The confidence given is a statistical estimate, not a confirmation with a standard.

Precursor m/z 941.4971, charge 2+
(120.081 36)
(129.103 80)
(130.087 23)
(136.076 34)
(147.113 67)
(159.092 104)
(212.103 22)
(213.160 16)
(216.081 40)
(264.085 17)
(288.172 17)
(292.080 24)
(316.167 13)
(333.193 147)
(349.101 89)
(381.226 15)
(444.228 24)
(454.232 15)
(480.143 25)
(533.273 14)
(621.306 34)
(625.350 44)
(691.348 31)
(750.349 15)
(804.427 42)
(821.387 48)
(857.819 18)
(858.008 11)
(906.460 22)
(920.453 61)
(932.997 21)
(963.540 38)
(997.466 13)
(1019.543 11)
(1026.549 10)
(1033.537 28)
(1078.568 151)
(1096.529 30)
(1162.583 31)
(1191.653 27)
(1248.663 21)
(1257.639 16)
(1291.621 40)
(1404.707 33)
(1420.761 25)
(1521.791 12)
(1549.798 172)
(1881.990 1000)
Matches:
- (pyro)-QLRPFPLQDIGTAEWK (prob. 0.99)
Modified residues: cyclisation to pyroglutamate on the N-terminus | Elemental formula: C88H132N22O24 | Calculated monoisotopic mass: 1880.9785 Da | Explained intensity: 76% | Backbone bonds with an ion: 11 of 15 | Species: Trypanosoma brucei | Precursor neutral mass: 1880.980 Da
What each peak is:
(120.081 36) imm F
(129.103 80) y1-H2O
(130.087 23) y1-NH3
(136.076 34) n/a
(147.113 67) y1
(159.092 104) imm W
(212.103 22) n/a
(213.160 16) n/a
(216.081 40) n/a
(264.085 17) n/a
(288.172 17) n/a
(292.080 24) n/a
(316.167 13) y2-NH3
(333.193 147) y2
(349.101 89) n/a
(381.226 15) b3
(444.228 24) y3-H2O
(454.232 15) internal PLQD
(480.143 25) n/a
(533.273 14) y4
(621.306 34) n/a
(625.350 44) b5
(691.348 31) y6
(750.349 15) n/a
(804.427 42) y7
(821.387 48) n/a
(857.819 18) n/a
(858.008 11) n/a
(906.460 22) n/a
(920.453 61) n/a
(932.997 21) precursor-NH3++
(963.540 38) b8
(997.466 13) n/a
(1019.543 11) n/a
(1026.549 10) n/a
(1033.537 28) n/a
(1078.568 151) b9
(1096.529 30) n/a
(1162.583 31) n/a
(1191.653 27) b10
(1248.663 21) b11
(1257.639 16) y11
(1291.621 40) n/a
(1404.707 33) y12
(1420.761 25) b13
(1521.791 12) n/a
(1549.798 172) b14
(1881.990 1000) precursor

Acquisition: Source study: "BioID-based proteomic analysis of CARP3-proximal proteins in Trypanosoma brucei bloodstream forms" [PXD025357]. The sample material stems from Trypanosoma brucei. Digested with trypsin. Acquisition instrument: Q Exactive. Multiply charged fragments may be listed at their singly charged m/z, since the data were charge-deconvoluted.